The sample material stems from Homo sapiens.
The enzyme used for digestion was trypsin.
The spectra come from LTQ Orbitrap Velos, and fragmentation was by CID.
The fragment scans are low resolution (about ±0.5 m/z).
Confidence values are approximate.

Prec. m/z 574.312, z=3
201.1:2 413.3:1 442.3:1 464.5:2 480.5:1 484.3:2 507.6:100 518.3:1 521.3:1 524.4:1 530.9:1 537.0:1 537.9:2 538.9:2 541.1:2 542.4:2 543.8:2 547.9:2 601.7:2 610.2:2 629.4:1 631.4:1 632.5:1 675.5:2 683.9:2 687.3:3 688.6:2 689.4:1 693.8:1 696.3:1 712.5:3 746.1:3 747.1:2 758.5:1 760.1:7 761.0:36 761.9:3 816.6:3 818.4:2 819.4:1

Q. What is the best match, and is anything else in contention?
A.
#1 VTPGFEEK(+8.01)EGELLVR(+10.01) (99%)

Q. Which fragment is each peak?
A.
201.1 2 unknown
413.3 1 unknown
442.3 1 unknown
464.5 2 unknown
480.5 1 unknown
484.3 2 unknown
507.6 100 y13+++
518.3 1 unknown
521.3 1 unknown
524.4 1 unknown
530.9 1 unknown
537.0 1 unknown
537.9 2 unknown
538.9 2 unknown
541.1 2 unknown
542.4 2 unknown
543.8 2 unknown
547.9 2 unknown
601.7 2 unknown
610.2 2 unknown
629.4 1 unknown
631.4 1 unknown
632.5 1 unknown
675.5 2 unknown
683.9 2 unknown
687.3 3 unknown
688.6 2 unknown
689.4 1 unknown
693.8 1 unknown
696.3 1 unknown
712.5 3 y12++
746.1 3 unknown
747.1 2 unknown
758.5 1 unknown
760.1 7 unknown
761.0 36 y13++
761.9 3 unknown
816.6 3 unknown
818.4 2 unknown
819.4 1 unknown

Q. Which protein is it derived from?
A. Malonate--CoA ligase ACSF3, mitochondrial (ACSF3, Q4G176), residues 414 to 428.

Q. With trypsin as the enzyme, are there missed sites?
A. No site was missed.